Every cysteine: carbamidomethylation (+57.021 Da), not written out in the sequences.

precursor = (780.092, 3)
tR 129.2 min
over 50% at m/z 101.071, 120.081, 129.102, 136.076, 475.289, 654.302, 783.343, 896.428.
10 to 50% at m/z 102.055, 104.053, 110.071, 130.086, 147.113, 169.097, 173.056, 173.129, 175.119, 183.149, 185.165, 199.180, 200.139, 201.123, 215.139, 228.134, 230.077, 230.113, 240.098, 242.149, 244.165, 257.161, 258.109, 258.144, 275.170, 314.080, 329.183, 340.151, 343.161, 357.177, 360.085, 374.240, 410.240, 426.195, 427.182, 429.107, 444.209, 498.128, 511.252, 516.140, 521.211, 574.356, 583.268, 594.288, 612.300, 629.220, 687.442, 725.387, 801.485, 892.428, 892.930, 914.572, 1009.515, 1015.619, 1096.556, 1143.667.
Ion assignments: 147.11 is y1 +K; 275.17 is y2 +Q; 374.24 is y3 +V; 475.29 is y4 +T; 574.36 is y5 +V; 687.44 is y6 +I; 801.49 is y7 +N; 914.57 is y8 +L; 1015.62 is y9 +T; 1143.67 is y10 +Q; 258.11 is b2 +QE; 357.18 is b3 +V; 444.21 is b4 +S; 612.30 is b6 +PA; 725.39 is b7 +L; 129.10 is y1-H2O; 130.09 is y1-NH3; 257.16 is y2-H2O; 258.14 is y2-NH3; 240.10 is b2-H2O; 340.15 is b3-NH3; 426.20 is b4-H2O; 427.18 is b4-NH3; 594.29 is b6-H2O; 101.07 is a1; 230.11 is a2; 329.18 is a3; 102.06 is immonium E
Assignment: QEVSPALNNLQ[Deamidated]QTLNIVTVQK (35%); alternatively QEVSPALNN[Deamidated]LQQTLNIVTVQK (30%); alternatively QEVSPALN[Deamidated]NLQQTLNIVTVQK (30%)
The peaks do not settle the modification site.
Protein: Laminin subunit alpha-3 (LAMA3, Q16787) | Protein positions: 2239-2259 | Taxon: Homo sapiens | Observed mass: 2337.254 Da

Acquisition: Sample from Homo sapiens. The proteins were cleaved with trypsin. Note that fragmentation was by HCD.